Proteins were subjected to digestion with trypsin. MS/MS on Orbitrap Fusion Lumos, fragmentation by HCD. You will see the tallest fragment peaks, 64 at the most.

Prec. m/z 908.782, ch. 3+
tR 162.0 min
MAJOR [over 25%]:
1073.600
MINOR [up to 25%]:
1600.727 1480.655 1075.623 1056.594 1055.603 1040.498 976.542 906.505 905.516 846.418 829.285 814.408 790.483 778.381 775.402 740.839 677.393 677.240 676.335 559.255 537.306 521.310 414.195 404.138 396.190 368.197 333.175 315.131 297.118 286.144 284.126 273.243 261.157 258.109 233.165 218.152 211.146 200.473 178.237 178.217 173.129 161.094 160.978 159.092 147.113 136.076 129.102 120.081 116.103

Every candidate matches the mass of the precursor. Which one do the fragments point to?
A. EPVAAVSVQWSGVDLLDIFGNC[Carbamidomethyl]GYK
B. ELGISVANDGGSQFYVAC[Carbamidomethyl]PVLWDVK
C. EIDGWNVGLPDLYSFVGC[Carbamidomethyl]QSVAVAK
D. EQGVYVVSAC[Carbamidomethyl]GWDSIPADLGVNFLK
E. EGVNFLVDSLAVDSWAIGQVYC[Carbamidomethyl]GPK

Answer: D
b and y ions matched to peaks: 1 for A, 1 for B, 2 for C, 14 for D and 3 for E.

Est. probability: 99%
Annotation: 120.081 = immonium F; 129.102 = y1-H2O; 136.076 = immonium Y; 147.113 = y1; 159.092 = immonium W; 211.146 = internal IP; 258.109 = b2; 261.157 = y4^2; 284.126 = internal PAD; 297.118 = b3-H2O; 315.131 = b3; 396.190 = b4-H2O; 404.138 = internal C[Carbamidomethyl]GW; 414.195 = b4; 521.310 = y4; 537.306 = y10^2; 559.255 = b5-H2O; 676.335 = b6; 677.393 = y6; 775.402 = b7; 790.483 = y7; 905.516 = y8; 976.542 = y9; 1055.603 = y10-H2O; 1073.600 = y10